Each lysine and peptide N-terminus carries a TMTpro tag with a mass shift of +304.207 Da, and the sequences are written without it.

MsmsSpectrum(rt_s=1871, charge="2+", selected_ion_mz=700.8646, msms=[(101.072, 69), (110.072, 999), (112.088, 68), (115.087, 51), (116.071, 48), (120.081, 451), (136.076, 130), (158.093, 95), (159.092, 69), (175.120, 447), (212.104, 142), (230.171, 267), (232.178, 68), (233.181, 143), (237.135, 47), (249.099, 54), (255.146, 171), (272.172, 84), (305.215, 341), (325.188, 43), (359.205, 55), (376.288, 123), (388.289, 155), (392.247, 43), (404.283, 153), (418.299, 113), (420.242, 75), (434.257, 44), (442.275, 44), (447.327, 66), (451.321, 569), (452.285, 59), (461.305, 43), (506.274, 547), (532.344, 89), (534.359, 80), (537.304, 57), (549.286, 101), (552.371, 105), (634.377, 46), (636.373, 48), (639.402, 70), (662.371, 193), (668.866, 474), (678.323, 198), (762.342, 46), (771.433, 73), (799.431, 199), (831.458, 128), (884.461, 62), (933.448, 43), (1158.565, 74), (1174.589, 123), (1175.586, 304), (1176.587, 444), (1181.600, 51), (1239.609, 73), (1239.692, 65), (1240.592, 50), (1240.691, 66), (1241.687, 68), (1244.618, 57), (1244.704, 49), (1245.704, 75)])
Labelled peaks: 101.072 = Q immonium; 112.088 = R-NH3 immonium; 120.081 = F immonium; 158.093 = y1-NH3; 175.120 = y1; 255.146 = y2-NH3; 272.172 = y2; 305.215 = cleaved tag; 359.205 = y3; 376.288 = a1; 404.283 = b1; 506.274 = y4; 532.344 = b2; 668.866 = precursor-CH4SO^2+; 831.458 = b5-CH4SO; 933.448 = y8-CH4SO
Possible sequences:
* VQTM(ox)DFSPR - very high
Chemical formula: C54[13C]7H98N14[15N]2O19S | Precursor error: +4.0 ppm | Share of listed intensity explained: 36% | Cleavages seen: 6 of 8 | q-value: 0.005 | Organism: Mus musculus | Neutral mass: 1399.715 Da | Stretches of unproven order: T3-D5

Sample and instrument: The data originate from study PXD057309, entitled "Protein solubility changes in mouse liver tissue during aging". Sample source (organism): Mus musculus. The study examines how protein solubility changes in mouse liver with age, profiling soluble and insoluble (insolubilome) protein fractions. Liver tissue fractions from mice of different ages were TMT 18-plex labelled, pooled and fractionated, so each run holds all conditions. Sample details: run type: fraction series; material: liver; fraction: 40. For digestion, trypsin was used. How were the spectra acquired? On Orbitrap Exploris 480, using HCD.